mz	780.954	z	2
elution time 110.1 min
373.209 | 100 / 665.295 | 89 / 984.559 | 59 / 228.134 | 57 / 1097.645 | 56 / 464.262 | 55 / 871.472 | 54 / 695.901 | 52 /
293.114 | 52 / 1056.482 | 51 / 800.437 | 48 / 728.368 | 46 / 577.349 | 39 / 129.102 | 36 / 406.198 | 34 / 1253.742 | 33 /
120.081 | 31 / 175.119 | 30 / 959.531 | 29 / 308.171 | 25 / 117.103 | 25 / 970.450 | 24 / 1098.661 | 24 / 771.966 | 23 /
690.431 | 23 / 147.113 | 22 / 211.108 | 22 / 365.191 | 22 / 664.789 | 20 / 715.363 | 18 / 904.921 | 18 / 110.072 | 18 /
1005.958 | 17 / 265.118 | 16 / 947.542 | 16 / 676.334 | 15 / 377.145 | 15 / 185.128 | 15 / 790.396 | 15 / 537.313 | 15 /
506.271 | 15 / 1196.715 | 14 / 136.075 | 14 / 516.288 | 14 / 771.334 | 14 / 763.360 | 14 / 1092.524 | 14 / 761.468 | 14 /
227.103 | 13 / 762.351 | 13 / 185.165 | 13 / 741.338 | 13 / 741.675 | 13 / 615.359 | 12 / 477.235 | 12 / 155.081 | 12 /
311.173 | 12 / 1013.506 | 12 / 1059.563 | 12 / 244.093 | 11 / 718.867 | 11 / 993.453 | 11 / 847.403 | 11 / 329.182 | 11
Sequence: IGHGVILAGQVGVANR - 99%
Modifications: none
Chemical formula: C68H117N23O19
Monoisotopic mass: 1559.8896 Da
Intensity explained: 38%
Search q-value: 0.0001
Precursor neutral mass: 1559.893 Da
Annotation:
373.209 | 100 ? / 665.295 | 89 ? / 984.559 | 59 y(10) / 228.134 | 57 int GVA / 1097.645 | 56 y(11) / 464.262 | 55 b(5) / 871.472 | 54 y(9) / 695.901 | 52 y(14)++ /
293.114 | 52 ? / 1056.482 | 51 ? / 800.437 | 48 y(8) / 728.368 | 46 ? / 577.349 | 39 b(6) / 129.102 | 36 ? / 406.198 | 34 ? / 1253.742 | 33 y(13) /
120.081 | 31 ? / 175.119 | 30 y(1) / 959.531 | 29 ? / 308.171 | 25 b(3) / 117.103 | 25 ? / 970.450 | 24 ? / 1098.661 | 24 ? / 771.966 | 23 ? /
690.431 | 23 b(7) / 147.113 | 22 ? / 211.108 | 22 ? / 365.191 | 22 b(4) / 664.789 | 20 ? / 715.363 | 18 ? / 904.921 | 18 ? / 110.072 | 18 Imm-H /
1005.958 | 17 ? / 265.118 | 16 ? / 947.542 | 16 ? / 676.334 | 15 ? / 377.145 | 15 ? / 185.128 | 15 ? / 790.396 | 15 ? / 537.313 | 15 ? /
506.271 | 15 ? / 1196.715 | 14 y(12) / 136.075 | 14 ? / 516.288 | 14 y(5) / 771.334 | 14 ? / 763.360 | 14 ? / 1092.524 | 14 ? / 761.468 | 14 b(8) /
227.103 | 13 ? / 762.351 | 13 ? / 185.165 | 13 ? / 741.338 | 13 ? / 741.675 | 13 ? / 615.359 | 12 y(6) / 477.235 | 12 ? / 155.081 | 12 ? /
311.173 | 12 ? / 1013.506 | 12 ? / 1059.563 | 12 ? / 244.093 | 11 ? / 718.867 | 11 ? / 993.453 | 11 ? / 847.403 | 11 ? / 329.182 | 11 ?

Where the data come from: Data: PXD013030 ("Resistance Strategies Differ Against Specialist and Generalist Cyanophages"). Conditions of this sample: organism: Synechococcus; treatment: cyanophage infection. Digest: trypsin. Instrument: Q Exactive (fragmentation by HCD).